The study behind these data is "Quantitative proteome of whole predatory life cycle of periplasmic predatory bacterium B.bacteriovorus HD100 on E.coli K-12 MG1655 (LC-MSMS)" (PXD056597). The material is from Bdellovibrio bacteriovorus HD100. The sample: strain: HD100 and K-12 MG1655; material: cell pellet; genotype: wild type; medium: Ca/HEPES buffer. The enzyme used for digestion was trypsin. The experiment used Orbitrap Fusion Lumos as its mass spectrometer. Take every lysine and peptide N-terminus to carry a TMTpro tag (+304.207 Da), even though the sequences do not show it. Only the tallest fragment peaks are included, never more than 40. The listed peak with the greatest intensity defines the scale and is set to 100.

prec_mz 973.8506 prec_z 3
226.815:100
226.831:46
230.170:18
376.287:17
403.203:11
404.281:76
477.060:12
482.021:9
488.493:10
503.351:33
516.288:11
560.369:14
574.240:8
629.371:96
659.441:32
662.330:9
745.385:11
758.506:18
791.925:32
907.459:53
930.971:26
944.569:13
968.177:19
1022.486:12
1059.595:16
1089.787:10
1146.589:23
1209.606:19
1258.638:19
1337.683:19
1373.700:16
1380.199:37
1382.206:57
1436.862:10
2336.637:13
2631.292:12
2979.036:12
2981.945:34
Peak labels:
y3 +NNR 403.203
y4 +L 516.288
y5 +L 629.371
y7 +YD 907.459
y8 +D 1022.486
y10²⁺ +QK 791.925
y12²⁺ +YD 930.971
y19²⁺ 1258.638
b1 +V 404.281
b2 +V 503.351
b3 +G 560.369
b4 +V 659.441
b5 +V 758.506
b7 +GE 944.569
b8 +D 1059.595
b10 +YD 1337.683
a1 376.287
p-NH3³⁺ 968.177
Best hit: VVGVVGEDYDQKDYDLLNNR (confidence 99%)
Elemental formula: C116[13C]14H205N29[15N]4O42
Theoretical neutral mass: 2918.5271 Da
Mass error: +1.0 ppm
Intensity explained: 53%
Species: Bdellovibrio bacteriovorus
Observed mass: 2918.530 Da
Order taken from the database: G6-E7, Y9-D10, Q11-K12, Y14-D15, N18-R20